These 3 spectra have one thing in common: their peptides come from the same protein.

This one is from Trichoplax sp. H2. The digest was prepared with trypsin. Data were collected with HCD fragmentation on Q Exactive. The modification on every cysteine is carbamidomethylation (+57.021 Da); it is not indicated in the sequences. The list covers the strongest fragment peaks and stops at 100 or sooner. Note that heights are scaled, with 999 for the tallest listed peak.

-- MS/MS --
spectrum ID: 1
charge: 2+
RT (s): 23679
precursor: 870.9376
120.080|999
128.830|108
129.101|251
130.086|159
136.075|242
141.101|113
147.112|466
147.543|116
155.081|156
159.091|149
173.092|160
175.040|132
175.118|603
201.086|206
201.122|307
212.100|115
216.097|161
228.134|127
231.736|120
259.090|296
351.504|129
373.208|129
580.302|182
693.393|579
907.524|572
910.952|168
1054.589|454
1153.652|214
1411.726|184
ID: EAEEEVFTILELYR
Probability correct: 99%
Other possibilities: none
Assignments:
120.080 immonium F
136.075 immonium Y
173.092 a(2)
175.118 y(1)
201.086 b(2)
259.090 int. EE
580.302 y(4)
693.393 y(5)
907.524 y(7)
1054.589 y(8)
1153.652 y(9)
1411.726 y(11)

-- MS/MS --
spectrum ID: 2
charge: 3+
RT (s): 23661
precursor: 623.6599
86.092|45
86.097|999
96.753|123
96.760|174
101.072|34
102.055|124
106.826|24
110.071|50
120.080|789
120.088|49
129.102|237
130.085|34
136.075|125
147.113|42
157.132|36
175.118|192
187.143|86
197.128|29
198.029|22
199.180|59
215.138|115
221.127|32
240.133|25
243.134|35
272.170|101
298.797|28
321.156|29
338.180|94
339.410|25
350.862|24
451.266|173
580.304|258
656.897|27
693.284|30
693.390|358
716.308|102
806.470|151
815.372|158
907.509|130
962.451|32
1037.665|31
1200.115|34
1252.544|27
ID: KEAEEEVFTILELYR
Probability correct: 99%
Other possibilities: none
Assignments:
86.097 immonium L/I
102.055 immonium E
120.080 immonium F
136.075 immonium Y
175.118 y(1)
187.143 int. TI-CO
197.128 int. TI-H2O
215.138 int. TI
240.133 b(2)-H2O
243.134 int. LE
321.156 y(2)-NH3
338.180 y(2)
451.266 y(3)
580.304 y(4)
693.390 y(5)
716.308 b(6)
806.470 y(6)
815.372 b(7)
907.509 y(7)
962.451 b(8)

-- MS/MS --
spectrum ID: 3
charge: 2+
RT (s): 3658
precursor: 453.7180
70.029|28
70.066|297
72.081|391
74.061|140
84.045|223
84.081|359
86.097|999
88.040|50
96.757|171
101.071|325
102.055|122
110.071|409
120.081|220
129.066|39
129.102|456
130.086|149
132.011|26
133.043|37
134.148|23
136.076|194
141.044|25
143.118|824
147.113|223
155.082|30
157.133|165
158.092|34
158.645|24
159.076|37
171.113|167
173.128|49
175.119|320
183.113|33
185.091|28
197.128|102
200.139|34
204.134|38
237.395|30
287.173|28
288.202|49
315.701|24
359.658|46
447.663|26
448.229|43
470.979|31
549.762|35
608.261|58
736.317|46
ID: GLQCCIR
Probability correct: 98%
Other possibilities: none
Assignments:
84.045 immonium Q-NH3
86.097 immonium L/I
101.071 immonium Q
133.043 immonium C(cam)
143.118 a(2)
158.092 y(1)-NH3
171.113 b(2)
175.119 y(1)
288.202 y(2)
448.229 y(3)
608.261 y(4)
736.317 y(5)

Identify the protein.
Glutamyl-tRNA synthetase (TRIADDRAFT_54976, B3RQG2, Trichoplax adhaerens).

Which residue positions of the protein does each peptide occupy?
GLQCCIR (323-329), KEAEEEVFTILELYR (1007-1021), EAEEEVFTILELYR (1008-1021).

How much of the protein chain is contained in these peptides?
In residues: 22 of 1241, or 2%.